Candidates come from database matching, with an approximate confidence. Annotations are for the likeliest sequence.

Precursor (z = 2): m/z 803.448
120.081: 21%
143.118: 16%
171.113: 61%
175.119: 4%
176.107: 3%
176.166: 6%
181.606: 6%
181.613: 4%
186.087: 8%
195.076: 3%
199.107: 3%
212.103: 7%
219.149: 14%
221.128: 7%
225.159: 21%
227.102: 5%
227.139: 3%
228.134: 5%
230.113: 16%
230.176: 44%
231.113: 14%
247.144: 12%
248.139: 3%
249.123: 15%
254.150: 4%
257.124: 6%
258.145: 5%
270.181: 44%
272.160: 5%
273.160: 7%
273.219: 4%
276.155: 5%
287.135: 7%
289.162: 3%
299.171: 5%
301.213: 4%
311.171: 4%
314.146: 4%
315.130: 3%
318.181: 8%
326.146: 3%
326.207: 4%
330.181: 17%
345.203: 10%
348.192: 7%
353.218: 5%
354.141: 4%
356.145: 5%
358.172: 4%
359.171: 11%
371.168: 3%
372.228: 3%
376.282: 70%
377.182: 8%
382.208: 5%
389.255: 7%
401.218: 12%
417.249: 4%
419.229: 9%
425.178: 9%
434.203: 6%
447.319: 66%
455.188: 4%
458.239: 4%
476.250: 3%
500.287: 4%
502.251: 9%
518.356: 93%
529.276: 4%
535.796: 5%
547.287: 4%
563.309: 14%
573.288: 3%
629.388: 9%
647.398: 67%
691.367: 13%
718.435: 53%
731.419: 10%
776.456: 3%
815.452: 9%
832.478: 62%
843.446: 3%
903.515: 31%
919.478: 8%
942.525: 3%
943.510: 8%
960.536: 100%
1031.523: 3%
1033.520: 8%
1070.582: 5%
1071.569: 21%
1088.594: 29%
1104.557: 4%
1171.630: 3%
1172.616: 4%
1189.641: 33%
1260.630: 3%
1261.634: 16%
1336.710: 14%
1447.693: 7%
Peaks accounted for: 376.282 y1 +K(+229.16), 447.319 y2 +A, 518.356 y3 +A, 647.398 y4 +E, 718.435 y5 +A, 832.478 y6 +N, 903.515 y7 +A, 960.536 y8 +G, 1088.594 y9 +Q, 1189.641 y10 +T, 1336.710 y11 +F, 171.113 b2 +VA, 270.181 b3 +V, 417.249 b4 +F, 629.388 y4-H2O, 815.452 y6-NH3, 942.525 y8-H2O, 943.510 y8-NH3, 1070.582 y9-H2O, 1071.569 y9-NH3, 535.796 y9-H2O²⁺, 1171.630 y10-H2O, 1172.616 y10-NH3, 500.287 b5-H2O, 143.118 a2, 389.255 a4, 186.087 internal QG, 212.103 internal TQ-H2O, 219.149 internal VF-CO, 221.128 internal FT-CO, 230.113 internal TQ, 231.113 internal FT-H2O, 247.144 internal VF, 249.123 internal FT, 257.124 internal QGA, 287.135 internal TQG, 314.146 internal GANA, 315.130 internal NAE, 318.181 internal AVF, 330.181 internal VFT-H2O, 348.192 internal VFT, 358.172 internal TQGA, 359.171 internal FTQ-H2O, 371.168 internal QGAN, 377.182 internal FTQ, 419.229 internal AVFT, 434.203 internal FTQG, 476.250 internal VFTQ, 120.081 Imm-F
ID: VAVFTQGANAEAAK(+229.16) (confidence 99%)
Mods: a TMT 6/10/11-plex tag on K14
Monoisotopic mass: 1604.8725 Da
Matched intensity: 75%
Bonds covered: 12 of 13
Protein match: Large ribosomal subunit protein uL1 (rplA, P0A7L2)
Organism: Escherichia coli

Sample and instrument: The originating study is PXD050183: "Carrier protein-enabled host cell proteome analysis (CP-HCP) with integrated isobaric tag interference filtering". Sample source (organism): Escherichia coli. The digesting enzyme was trypsin. For these measurements the instrument was Orbitrap Fusion and fragmentation was done by HCD.